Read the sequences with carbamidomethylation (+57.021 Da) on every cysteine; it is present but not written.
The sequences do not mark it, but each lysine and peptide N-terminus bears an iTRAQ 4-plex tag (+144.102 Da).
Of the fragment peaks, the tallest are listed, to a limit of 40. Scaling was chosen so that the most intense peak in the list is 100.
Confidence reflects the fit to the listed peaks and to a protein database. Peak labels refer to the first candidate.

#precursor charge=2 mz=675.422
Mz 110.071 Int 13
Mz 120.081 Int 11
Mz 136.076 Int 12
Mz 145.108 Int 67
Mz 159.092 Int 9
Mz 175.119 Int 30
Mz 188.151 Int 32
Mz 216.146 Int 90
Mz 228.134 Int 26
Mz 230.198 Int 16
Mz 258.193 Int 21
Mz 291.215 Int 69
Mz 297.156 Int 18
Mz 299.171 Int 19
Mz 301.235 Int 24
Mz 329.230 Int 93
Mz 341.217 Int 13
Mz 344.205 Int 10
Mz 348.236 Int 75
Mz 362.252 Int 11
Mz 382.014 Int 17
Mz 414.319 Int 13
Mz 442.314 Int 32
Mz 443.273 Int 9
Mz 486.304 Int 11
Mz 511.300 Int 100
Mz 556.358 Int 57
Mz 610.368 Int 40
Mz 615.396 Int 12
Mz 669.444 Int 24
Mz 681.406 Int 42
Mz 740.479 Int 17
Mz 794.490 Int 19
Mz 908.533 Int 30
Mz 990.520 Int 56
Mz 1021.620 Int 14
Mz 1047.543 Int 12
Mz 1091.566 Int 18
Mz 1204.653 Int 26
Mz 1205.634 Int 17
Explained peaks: y1 +K at 291.215, y2 +G at 348.236, y3 +Y at 511.300, y4 +V at 610.368, y5 +A at 681.406, y6 +L at 794.490, y7 +N at 908.533, y8 +I at 1021.620, b1 +A at 216.146, b2 +I at 329.230, b3 +I at 442.314, b4 +N at 556.358, b5 +L at 669.444, b6 +A at 740.479, a1 at 188.151, a2 at 301.235, a3 at 414.319, internal-IN at 228.134, internal-NLA at 299.171, internal-IIN at 341.217, imm Y at 136.076, intact tag at 145.108
Ranked matches:
  AIINLAVYGK - 99%
Molecular formula: C58[13C]6H108N14[15N]2O15 | Share of listed intensity explained: 74% | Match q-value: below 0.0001 | Source protein: Carboxypeptidase Q (Cpq, Q9WVJ3) | Taxon: Mus musculus | Observed mass: 1348.829 Da | Residues the ladder does not order: none

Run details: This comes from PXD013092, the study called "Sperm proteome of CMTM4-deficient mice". The origin of the sample is Mus musculus. Proteins were digested with trypsin. The instrument used was Q Exactive.